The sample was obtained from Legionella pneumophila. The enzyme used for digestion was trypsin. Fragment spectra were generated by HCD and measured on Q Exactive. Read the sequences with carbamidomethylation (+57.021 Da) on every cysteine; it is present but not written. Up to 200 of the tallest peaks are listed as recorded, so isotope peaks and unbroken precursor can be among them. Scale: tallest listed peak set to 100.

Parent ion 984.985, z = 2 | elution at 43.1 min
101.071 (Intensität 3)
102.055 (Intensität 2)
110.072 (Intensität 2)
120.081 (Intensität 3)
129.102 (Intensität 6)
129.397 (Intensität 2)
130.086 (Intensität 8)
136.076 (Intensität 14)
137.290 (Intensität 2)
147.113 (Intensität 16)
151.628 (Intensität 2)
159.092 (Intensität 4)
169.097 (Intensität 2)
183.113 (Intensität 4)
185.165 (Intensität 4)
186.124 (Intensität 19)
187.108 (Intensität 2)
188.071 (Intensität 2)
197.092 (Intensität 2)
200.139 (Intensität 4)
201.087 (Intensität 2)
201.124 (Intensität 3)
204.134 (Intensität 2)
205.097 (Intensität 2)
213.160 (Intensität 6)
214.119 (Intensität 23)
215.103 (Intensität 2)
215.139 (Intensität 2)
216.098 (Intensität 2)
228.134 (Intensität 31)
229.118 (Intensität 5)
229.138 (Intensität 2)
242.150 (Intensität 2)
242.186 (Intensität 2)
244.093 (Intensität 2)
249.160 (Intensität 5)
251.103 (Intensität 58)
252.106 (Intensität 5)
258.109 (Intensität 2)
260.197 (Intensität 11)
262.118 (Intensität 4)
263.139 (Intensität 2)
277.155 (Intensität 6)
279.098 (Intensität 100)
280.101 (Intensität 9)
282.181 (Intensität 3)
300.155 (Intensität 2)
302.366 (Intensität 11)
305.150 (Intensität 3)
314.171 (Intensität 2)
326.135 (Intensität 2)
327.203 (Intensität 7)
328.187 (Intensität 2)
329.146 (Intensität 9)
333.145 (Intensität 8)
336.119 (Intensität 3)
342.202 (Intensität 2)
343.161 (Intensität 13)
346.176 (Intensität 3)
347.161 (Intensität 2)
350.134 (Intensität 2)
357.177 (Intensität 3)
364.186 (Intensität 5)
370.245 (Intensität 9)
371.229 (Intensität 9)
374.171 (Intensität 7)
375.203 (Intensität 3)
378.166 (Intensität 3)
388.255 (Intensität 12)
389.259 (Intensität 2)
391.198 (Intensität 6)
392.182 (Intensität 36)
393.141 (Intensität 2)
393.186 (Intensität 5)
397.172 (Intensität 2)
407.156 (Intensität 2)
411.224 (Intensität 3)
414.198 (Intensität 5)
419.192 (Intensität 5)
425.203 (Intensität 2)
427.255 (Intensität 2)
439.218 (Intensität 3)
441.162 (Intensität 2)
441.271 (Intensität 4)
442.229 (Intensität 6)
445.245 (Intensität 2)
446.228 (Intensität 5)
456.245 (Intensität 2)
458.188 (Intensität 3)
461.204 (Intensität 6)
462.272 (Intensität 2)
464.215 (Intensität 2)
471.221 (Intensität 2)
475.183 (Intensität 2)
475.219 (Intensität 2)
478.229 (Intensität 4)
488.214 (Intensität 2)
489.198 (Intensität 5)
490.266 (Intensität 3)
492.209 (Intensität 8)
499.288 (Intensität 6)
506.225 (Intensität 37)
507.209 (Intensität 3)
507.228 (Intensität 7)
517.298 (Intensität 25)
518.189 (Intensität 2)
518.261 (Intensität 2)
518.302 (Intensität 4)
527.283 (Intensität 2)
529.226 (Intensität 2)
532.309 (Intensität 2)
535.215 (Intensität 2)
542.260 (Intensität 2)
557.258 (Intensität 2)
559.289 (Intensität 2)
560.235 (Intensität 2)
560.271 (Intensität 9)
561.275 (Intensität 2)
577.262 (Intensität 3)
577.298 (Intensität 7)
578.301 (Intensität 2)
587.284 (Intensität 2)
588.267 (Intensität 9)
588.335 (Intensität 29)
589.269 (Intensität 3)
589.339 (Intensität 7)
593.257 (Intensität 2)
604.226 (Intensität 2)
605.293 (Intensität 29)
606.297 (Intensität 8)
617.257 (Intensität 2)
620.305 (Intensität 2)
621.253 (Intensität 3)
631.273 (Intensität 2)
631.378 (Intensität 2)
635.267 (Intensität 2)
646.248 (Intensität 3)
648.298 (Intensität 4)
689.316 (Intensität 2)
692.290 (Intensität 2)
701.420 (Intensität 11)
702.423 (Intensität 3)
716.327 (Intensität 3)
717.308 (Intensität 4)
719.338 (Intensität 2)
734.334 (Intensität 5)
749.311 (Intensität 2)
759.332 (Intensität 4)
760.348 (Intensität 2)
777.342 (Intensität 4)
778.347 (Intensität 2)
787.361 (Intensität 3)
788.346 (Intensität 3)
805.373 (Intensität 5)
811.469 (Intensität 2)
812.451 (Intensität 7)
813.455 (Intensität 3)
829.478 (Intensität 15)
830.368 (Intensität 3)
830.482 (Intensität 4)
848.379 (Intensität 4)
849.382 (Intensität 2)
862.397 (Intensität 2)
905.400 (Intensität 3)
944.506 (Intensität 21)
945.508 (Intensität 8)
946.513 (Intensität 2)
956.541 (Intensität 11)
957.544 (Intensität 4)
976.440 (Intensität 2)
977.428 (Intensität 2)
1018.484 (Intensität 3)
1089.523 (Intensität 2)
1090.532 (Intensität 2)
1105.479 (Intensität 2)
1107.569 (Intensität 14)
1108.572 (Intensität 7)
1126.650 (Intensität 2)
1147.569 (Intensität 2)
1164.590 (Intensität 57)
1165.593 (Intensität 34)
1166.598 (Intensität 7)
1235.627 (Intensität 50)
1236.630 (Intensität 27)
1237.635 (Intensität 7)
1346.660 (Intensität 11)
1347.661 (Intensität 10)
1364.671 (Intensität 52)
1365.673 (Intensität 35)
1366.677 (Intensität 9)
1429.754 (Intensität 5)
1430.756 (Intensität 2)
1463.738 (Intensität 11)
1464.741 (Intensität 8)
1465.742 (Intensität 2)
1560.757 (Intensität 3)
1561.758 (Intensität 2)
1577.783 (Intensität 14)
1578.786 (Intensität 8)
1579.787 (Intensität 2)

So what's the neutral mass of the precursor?
Using (m/z − 1.00728) × 2, the mass is 1967.955 Da.

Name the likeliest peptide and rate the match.
DYINVEAGYDQLAEQIK
Chance of being right: 99%

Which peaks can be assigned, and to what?
101.071 Imm-Q
102.055 Imm-E
129.102 y1-18
130.086 y1-17
136.076 Imm-Y
147.113 y1
186.124 internal NV-28
200.139 internal IN-28
201.087 internal EA
201.124 internal VE-28
214.119 internal NV
216.098 internal DQ-28
228.134 internal IN
229.118 internal VE
229.138 internal IN 13C
242.150 internal QL
242.186 y2-18
244.093 internal DQ
249.160 internal YI-28
251.103 a2
252.106 a2 13C
258.109 internal EQ
260.197 y2
277.155 internal YI
279.098 b2
280.101 b2 13C
300.155 internal VEA
314.171 internal LAE
327.203 internal INV
329.146 internal AEQ
336.119 internal GYD
343.161 internal NVE
357.177 internal DQL
364.186 a3
370.245 y3-18
371.229 y3-17
374.171 b3-18
388.255 y3
389.259 y3 13C
391.198 internal YIN
392.182 b3
393.186 b3 13C
407.156 internal YDQ
414.198 internal NVEA
442.229 internal QLAE
456.245 internal INVE
478.229 a4
488.214 b4-18
489.198 b4-17
490.266 internal YINV
499.288 y4-18
506.225 b4
507.228 b4 13C
517.298 y4
518.302 y4 13C
577.298 a5
578.301 a5 13C
587.284 b5-18
588.267 b5-17
588.335 y5
589.269 b5-17 13C
589.339 y5 13C
605.293 b5
606.297 b5 13C
701.420 y6
702.423 y6 13C
716.327 b6-18
717.308 b6-17
734.334 b6
787.361 b7-18
788.346 b7-17
805.373 b7
811.469 y7-18
812.451 y7-17
813.455 y7-17 13C
829.478 y7
830.482 y7 13C
862.397 b8
944.506 y8
945.508 y8 13C
946.513 y8 13C2
1107.569 y9
1108.572 y9 13C
1147.569 y10-17
1164.590 y10
1165.593 y10 13C
1166.598 y10 13C2
1235.627 y11
1236.630 y11 13C
1237.635 y11 13C2
1346.660 y12-18
1347.661 y12-18 13C
1364.671 y12
1365.673 y12 13C
1366.677 y12 13C2
1463.738 y13
1464.741 y13 13C
1465.742 y13 13C2
1560.757 y14-17
1561.758 y14-17 13C
1577.783 y14
1578.786 y14 13C
1579.787 y14 13C2

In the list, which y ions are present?
y1, y2, y3, y4, y5, y6, y7, y8, y9, y10, y11, y12, y13 and y14.

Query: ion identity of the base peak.
It is b2 at m/z 279.098: the first 2 residues (DY), charge 1+.

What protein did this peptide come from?
Protein tyrosine phosphatase (C3928_04755, A0A2S6F1M7), residues 211 to 227; the same sequence is also encoded elsewhere (other genes: 3).

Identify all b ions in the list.
b2, b3, b4, b5, b6, b7 and b8.